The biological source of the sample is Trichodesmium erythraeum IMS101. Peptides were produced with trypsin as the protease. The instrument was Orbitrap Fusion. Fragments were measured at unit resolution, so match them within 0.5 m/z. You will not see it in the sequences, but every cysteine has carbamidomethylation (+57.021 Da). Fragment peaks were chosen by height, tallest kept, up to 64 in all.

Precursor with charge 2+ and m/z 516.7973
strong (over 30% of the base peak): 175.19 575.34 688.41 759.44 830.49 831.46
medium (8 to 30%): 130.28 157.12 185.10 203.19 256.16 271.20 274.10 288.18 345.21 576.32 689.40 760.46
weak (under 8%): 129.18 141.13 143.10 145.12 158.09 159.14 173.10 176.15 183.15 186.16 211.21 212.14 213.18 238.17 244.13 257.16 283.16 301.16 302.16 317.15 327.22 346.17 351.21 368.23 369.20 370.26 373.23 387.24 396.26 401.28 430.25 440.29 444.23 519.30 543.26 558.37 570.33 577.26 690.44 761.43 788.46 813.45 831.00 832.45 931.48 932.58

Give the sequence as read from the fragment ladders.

In neutral form, the 2+ precursor at m/z 516.7973 has a mass of 1031.580 Da.

y ions read from the C-terminal end; the starting point is water plus a proton (19.018):
y2 288.18: +269.16 = a gap, perhaps L/I + R
y3 387.24: +99.06 = V
y5 575.34: +188.10 = a gap, perhaps G + M, or S + T
y6 688.41: +113.07 = L/I
y7 759.44: +71.03 = A
y8 830.49: +71.05 = A
y9 931.48: +100.99 = T
The gap from the last y ion to the whole peptide (MH+) is 101.11, which corresponds to T

b ladder, read from the N-terminal end, beginning with a proton (1.007):
b2 203.19: +202.18 = a gap, perhaps A + M, or D + S, or T + T
b3 274.10: +70.91 = A
b4 345.21: +71.11 = A

These singly charged ions give only part of the sequence: TTAAL[gap 188.10]V[gap 269.16]. Each L may be isoleucine.

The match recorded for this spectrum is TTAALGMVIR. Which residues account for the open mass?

188.10 Da is GM, whose residues add up to 188.062.
269.16 Da is IR, whose residues add up to 269.185.
Its calculated mass is 1031.580 Da, and the precursor gives 1031.580.

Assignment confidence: high
Ions assigned: y(2) (288.18), y(3) (387.24), y(5) (575.34), y(6) (688.41), y(7) (759.44), y(8) (830.49), y(9) (931.48), b(2) (203.19), b(3) (274.10), b(4) (345.21), y(1)-H2O (157.12), y(2)-NH3 (271.20), y(3)-NH3 (370.26), y(5)-NH3 (558.37), y(8)-NH3 (813.45), b(2)-H2O (185.10), b(3)-H2O (256.16), b(4)-H2O (327.22), b(5)-H2O (440.29), a(4) (317.15), a(5) (430.25), y(1) or a(2) (175.19), y(5) M+1 (576.32), y(6) M+1 (689.40), y(7) M+1 (760.46), y(9) M+1 (932.58)